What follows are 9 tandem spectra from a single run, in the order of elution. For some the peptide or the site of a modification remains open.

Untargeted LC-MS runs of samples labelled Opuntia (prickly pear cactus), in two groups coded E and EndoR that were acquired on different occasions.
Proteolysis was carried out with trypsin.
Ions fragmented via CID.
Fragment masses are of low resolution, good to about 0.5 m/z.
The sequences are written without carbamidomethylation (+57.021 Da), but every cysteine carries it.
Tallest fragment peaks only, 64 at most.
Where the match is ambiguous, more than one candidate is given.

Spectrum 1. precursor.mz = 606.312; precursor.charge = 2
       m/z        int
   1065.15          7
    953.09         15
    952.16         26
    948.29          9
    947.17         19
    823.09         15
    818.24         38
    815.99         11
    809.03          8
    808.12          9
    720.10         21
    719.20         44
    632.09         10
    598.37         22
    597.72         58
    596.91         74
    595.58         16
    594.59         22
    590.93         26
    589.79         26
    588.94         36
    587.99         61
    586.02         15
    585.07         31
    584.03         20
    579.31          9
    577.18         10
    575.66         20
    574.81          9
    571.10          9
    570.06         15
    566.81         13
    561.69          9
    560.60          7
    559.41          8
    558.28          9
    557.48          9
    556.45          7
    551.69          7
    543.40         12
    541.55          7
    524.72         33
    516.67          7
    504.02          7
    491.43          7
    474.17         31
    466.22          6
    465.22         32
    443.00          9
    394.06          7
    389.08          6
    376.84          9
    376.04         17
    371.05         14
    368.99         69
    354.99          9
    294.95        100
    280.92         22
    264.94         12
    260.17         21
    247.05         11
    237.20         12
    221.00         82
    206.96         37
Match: YTEVSKDELK
Chance of being right: 0.99
Modified residues: none
Explained intensity: 32%
Peak assignments: 596.91 precursor-H2O 2+, 719.20 y(6), 818.24 y(7), 524.72 y(9) 2+, 474.17 y(8) 2+, 952.16 b(8), 720.10 y(6) isotope, 260.17 y(2), 947.17 y(8), 376.04 b(3)-H2O, 823.09 b(7), 953.09 b(8) isotope, 371.05 y(3)-H2O, 264.94 b(2), 247.05 b(2)-H2O, 632.09 y(5), 948.29 y(8) isotope, 1065.15 b(9), 504.02 y(4), 394.06 b(3), 389.08 y(3)

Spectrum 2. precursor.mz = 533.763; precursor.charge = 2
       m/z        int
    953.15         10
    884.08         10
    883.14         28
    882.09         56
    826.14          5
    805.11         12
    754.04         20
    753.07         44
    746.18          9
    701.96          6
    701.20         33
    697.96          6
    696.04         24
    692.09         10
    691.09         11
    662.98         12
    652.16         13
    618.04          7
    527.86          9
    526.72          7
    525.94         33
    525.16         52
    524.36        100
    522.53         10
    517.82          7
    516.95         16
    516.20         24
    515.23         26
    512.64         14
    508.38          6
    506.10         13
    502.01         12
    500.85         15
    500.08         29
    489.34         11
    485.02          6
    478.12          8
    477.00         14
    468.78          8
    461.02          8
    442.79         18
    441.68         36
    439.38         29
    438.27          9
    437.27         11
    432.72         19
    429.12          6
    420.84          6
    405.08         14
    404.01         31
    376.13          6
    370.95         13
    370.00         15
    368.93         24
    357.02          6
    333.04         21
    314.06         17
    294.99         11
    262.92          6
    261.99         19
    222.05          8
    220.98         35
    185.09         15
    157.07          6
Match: IAEGYEAASR
Chance of being right: 0.99
Modified residues: none
Explained intensity: 40%
Peak assignments: 524.36 precursor-H2O 2+, 882.09 y(8), 753.07 y(7), 441.68 y(8) 2+, 404.01 y(4), 883.14 y(8) isotope, 696.04 y(6), 333.04 y(3), 754.04 y(7) isotope, 261.99 y(2), 314.06 b(3), 185.09 b(2), 662.98 b(6), 805.11 b(8), 953.15 y(9)

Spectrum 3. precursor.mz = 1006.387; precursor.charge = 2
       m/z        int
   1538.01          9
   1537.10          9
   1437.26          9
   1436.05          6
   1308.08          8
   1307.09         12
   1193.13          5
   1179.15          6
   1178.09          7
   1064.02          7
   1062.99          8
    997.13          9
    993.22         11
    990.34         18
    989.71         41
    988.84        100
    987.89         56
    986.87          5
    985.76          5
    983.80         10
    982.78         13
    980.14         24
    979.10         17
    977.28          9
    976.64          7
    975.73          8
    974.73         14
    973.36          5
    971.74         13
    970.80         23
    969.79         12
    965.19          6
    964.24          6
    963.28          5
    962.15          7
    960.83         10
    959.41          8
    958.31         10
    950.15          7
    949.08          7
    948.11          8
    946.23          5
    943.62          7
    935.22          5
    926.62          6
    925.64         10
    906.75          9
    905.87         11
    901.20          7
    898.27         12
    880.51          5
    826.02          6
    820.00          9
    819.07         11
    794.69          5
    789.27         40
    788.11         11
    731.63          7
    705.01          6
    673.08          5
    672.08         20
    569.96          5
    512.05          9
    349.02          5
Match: SNCLTEEDDEFCYSSR
Chance of being right: 0.90
Modified residues: only the fixed ones
Explained intensity: 16%
Peak assignments: 672.08 y(5), 1307.09 y(10), 905.87 y(14) 2+, 819.07 y(6), 997.13 precursor-H2O 2+, 512.05 y(4), 948.11 y(7), 1308.08 y(10) isotope, 1178.09 y(9), 705.01 b(6), 1179.15 y(9) isotope, 349.02 y(3), 1193.13 b(10), 673.08 y(5) isotope

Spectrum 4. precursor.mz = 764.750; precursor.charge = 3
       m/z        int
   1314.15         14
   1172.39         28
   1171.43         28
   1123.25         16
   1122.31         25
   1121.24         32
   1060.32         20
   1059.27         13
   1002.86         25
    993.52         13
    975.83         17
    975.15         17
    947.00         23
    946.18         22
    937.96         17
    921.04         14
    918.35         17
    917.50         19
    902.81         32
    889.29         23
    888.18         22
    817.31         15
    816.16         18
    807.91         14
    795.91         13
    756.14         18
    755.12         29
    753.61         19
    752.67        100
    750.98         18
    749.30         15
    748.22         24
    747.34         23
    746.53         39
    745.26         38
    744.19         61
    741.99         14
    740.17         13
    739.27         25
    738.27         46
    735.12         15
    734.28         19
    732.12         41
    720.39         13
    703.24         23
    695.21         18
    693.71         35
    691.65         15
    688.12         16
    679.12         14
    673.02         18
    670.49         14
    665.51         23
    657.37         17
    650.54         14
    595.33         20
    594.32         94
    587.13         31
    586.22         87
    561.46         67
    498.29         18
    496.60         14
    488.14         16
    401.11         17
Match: RFQQVYVAEPSVADTISILR
Chance of being right: 0.99
Modified residues: none
Explained intensity: 18%
Peak assignments: 586.22 y(11) 2+, 561.46 b(9) 2+, 738.27 b(13) 2+, 902.81 b(16) 2+, 703.24 b(12) 2+, 401.11 y(3), 488.14 y(4), 795.91 b(14) 2+

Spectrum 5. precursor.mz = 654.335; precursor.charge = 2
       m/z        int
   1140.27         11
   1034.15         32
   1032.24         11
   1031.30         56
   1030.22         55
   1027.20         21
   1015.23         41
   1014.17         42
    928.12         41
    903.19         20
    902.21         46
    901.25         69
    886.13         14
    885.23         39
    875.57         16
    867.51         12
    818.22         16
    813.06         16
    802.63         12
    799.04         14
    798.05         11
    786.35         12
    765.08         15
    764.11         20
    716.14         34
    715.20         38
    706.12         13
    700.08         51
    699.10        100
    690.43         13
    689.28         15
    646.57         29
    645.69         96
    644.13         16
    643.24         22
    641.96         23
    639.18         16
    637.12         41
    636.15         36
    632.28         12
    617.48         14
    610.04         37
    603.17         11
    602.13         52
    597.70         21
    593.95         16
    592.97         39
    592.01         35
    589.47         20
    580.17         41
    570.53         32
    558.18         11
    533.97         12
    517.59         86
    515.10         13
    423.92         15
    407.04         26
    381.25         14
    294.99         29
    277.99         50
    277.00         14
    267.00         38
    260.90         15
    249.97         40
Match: NYEWIDVLGAK
Chance of being right: 0.95
Modified residues: none
Explained intensity: 25%
Peak assignments: 901.25 y(8), 1030.22 y(9), 602.13 y(6), 277.99 b(2), 902.21 y(8) isotope, 249.97 a(2), 592.97 b(4), 715.20 y(7), 407.04 b(3), 593.95 b(4) isotope, 260.90 b(2)-NH3, 706.12 b(5), 603.17 y(6) isotope

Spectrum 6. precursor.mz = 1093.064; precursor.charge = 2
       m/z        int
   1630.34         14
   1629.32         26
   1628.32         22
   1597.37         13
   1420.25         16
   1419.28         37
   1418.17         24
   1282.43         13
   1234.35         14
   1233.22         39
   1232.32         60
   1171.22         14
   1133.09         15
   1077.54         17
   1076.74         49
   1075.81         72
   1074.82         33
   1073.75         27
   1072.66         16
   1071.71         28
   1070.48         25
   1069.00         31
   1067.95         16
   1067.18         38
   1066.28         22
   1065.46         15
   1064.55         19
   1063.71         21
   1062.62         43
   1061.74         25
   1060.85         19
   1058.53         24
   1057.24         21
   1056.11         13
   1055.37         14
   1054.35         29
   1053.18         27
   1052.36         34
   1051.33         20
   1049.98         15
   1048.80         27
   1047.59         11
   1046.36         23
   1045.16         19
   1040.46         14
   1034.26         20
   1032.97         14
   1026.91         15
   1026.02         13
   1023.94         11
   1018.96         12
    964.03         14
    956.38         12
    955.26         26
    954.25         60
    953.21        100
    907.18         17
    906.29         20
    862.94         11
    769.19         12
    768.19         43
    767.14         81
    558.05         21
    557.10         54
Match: MEISQGPYQVVWPIPAGANK
Chance of being right: 0.90
Modified residues: none
Explained intensity: 34%
Peak assignments: 953.21 y(9), 767.14 y(8), 954.25 y(9) isotope, 1232.32 b(11), 557.10 y(6), 768.19 y(8) isotope, 1233.22 b(11) isotope, 1052.36 y(10), 1053.18 y(10) isotope, 558.05 y(6) isotope, 1034.26 b(9), 906.29 b(8) or y(17) 2+, 862.94 y(16) 2+

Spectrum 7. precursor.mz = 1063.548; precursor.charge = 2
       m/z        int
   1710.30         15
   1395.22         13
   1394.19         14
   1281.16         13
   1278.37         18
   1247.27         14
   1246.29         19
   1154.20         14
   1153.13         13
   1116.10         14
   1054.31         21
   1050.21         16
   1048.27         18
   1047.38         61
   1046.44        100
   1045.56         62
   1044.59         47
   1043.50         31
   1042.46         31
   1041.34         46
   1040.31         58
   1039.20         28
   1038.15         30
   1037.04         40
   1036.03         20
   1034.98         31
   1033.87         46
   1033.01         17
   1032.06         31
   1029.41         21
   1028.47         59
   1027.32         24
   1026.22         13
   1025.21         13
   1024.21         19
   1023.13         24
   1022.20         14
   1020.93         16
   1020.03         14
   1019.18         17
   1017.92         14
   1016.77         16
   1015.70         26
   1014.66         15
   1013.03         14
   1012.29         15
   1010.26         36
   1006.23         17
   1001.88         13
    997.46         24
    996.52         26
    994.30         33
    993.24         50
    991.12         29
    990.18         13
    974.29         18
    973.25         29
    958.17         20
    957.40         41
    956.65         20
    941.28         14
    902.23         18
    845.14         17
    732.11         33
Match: AVSYM(+15.99)IAQCLGAICGVGLVK
Chance of being right: 0.40
Peak assignments: 1040.31 b(9), 1041.34 b(9) isotope, 732.11 y(7), 973.25 y(10), 1023.13 b(9)-NH3, 1054.31 precursor-H2O 2+, 1246.29 y(12), 1024.21 b(9)-NH3 isotope, 974.29 y(10) isotope, 845.14 y(8), 1012.29 a(9), 1022.20 b(9)-H2O, 1247.27 y(12) isotope, 1153.13 b(10)

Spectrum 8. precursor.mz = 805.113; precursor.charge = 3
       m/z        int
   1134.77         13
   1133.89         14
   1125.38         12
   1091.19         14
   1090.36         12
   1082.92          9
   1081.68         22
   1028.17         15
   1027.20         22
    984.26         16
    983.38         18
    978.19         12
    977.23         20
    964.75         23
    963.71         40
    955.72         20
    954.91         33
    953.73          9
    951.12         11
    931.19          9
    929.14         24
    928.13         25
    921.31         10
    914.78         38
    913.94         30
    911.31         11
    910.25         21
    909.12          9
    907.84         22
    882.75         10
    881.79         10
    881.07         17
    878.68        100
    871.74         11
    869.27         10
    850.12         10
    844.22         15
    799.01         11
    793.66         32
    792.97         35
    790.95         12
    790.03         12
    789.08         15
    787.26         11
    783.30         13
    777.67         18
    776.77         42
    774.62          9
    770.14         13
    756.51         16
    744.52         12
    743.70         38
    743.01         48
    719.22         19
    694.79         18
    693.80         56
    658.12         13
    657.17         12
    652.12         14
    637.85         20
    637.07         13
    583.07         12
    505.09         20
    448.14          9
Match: VIVNTHAIEPQALVEFFGTLSK
Chance of being right: 0.98
Modified residues: none
Explained intensity: 30%
Peak assignments: 693.80 b(13) 2+, 743.01 b(14) 2+, 954.91 b(17) 2+, 928.13 y(8), 1027.20 y(9), 910.25 y(8)-H2O, 977.23 b(9), 505.09 y(5), 983.38 b(18) 2+, 1028.17 y(9) isotope, 652.12 y(6), 1133.89 b(21) 2+, 637.07 b(12) 2+, 783.30 y(14) 2+, 1090.36 b(20) 2+, 978.19 b(9) isotope, 911.31 y(8)-H2O isotope, 448.14 y(4)

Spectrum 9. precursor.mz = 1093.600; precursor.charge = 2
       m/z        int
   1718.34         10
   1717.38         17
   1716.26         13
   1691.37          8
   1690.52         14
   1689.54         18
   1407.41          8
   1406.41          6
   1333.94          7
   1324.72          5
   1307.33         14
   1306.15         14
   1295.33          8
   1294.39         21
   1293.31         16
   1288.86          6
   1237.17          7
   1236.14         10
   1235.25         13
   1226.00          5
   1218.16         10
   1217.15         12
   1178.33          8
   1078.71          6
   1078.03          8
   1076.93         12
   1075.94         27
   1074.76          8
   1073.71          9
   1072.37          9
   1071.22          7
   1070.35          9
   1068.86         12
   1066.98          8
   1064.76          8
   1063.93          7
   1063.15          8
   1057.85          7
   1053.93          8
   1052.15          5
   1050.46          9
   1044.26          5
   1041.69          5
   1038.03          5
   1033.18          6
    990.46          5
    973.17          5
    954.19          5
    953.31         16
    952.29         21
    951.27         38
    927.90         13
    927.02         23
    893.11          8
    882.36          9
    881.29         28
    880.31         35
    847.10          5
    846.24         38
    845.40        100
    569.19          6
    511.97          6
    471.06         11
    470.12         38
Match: EGFYPWIDQVAPTLVPLLK
Chance of being right: 0.99
Modified residues: none
Explained intensity: 50%
Peak assignments: 845.40 y(15) 2+, 951.27 y(9), 470.12 y(4), 880.31 y(8), 927.02 y(16) 2+, 952.29 y(9) isotope, 1689.54 y(15), 1293.31 y(12), 1690.52 y(15) isotope, 1307.33 b(11) isotope, 1306.15 b(11), 1235.25 b(10), 1217.15 b(10)-H2O, 471.06 y(4) isotope, 1218.16 b(10)-H2O isotope, 1236.14 b(10) isotope, 1050.46 y(10), 1178.33 y(11), 893.11 b(7), 1406.41 y(13), 569.19 y(5)